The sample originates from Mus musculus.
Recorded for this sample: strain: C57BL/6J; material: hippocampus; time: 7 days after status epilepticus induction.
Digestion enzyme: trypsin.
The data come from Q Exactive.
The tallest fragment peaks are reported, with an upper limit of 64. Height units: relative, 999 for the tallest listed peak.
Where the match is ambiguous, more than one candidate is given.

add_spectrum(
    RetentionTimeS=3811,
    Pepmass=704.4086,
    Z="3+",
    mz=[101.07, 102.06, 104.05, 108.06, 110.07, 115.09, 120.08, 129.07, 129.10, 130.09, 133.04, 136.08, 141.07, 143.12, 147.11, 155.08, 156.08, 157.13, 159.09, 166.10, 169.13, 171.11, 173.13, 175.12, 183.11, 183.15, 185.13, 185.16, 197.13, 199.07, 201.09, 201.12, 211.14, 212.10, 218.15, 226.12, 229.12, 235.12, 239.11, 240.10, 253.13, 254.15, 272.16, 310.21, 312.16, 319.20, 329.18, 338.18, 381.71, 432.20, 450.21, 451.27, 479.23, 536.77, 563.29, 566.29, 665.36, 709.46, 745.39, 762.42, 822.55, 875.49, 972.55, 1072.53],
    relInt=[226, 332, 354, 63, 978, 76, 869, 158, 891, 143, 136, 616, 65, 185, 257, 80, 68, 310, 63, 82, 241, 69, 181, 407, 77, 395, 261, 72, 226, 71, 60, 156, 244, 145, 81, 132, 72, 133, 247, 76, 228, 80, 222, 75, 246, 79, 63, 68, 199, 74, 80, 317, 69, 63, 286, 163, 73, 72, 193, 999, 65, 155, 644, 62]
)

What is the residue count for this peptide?
The peptide is 19 residues long.

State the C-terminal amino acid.
Arginine, symbol R.

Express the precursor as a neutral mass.
M = (m/z − 1.00728) × 3 = 2110.204 Da.

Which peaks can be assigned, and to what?
175.12 = y1 +R, 338.18 = y2 +Y, 451.27 = y3 +L, 566.29 = y4 +D, 665.36 = y5 +V, 762.42 = y6 +P, 381.71 = y6^2, 875.49 = y7 +L, 972.55 = y8 +P, 185.13 = b2 +IA, 272.16 = b3 +S, 709.46 = b7, 822.55 = b8 +I, 745.39 = y6-NH3, 254.15 = b3-H2O, 157.13 = a2, 310.21 = internal PVI, 312.16 = internal PVD, 102.06 = imm. E, 136.08 = imm. Y

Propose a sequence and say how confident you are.
IASIKPVISETPLPVDLYR [0.99]

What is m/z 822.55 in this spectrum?
The ion observed at m/z 822.55 is b8. It represents the first 8 residues (IASIKPVI), charge 1+.